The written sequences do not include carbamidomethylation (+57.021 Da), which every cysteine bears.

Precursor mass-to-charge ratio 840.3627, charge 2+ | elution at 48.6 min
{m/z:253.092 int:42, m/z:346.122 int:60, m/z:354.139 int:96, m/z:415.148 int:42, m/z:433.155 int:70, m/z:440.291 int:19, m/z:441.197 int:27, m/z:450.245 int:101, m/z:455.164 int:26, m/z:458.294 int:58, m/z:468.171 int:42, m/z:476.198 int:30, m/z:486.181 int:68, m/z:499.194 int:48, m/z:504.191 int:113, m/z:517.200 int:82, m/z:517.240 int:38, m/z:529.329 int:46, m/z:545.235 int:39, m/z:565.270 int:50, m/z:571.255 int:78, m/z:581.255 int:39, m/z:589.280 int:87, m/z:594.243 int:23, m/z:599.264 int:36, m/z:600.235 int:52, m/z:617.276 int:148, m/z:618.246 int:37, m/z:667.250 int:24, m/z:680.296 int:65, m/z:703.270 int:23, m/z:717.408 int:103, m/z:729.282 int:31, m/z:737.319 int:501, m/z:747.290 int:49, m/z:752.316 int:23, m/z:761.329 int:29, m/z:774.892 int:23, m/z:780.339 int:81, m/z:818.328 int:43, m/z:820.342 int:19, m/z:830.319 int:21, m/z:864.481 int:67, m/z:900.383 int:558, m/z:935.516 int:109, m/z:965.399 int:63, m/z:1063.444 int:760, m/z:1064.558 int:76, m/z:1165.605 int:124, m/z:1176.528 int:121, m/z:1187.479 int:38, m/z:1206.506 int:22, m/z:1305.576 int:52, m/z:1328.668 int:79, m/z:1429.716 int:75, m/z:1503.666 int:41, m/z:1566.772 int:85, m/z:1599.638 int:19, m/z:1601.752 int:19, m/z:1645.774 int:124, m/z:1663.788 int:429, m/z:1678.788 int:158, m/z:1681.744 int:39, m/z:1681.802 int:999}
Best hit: ASSEEIYYGDDGAFR
Confidence: 99%
Mods: none
Molecular formula: C73H102N18O28
Matched intensity: 44%
Cleavages seen: 9 of 14
Neutral mass: 1678.711 Da
Order not fixed by the main ion series: A1-S2, S3-E4, G12-R15
Peak labels:
| m/z | ion |
|---|---|
| 346.122 | SEE internal |
| 433.155 | SSEE internal |
| 450.245 | y4 |
| 476.198 | a5 |
| 486.181 | b5-H2O |
| 504.191 | b5 |
| 565.270 | y5 |
| 589.280 | a6 |
| 599.264 | b6-H2O |
| 617.276 | b6 |
| 680.296 | y6 |
| 737.319 | y7 |
| 752.316 | y13-H2O^2 |
| 761.329 | y13^2 |
| 780.339 | b7 |
| 900.383 | y8 |
| 1063.444 | y9 |
| 1176.528 | y10 |
| 1305.576 | y11 |

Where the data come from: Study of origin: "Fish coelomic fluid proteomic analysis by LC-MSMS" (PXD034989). Proteins were cut into peptides with trypsin. Tandem mass spectra were obtained on timsTOF Pro.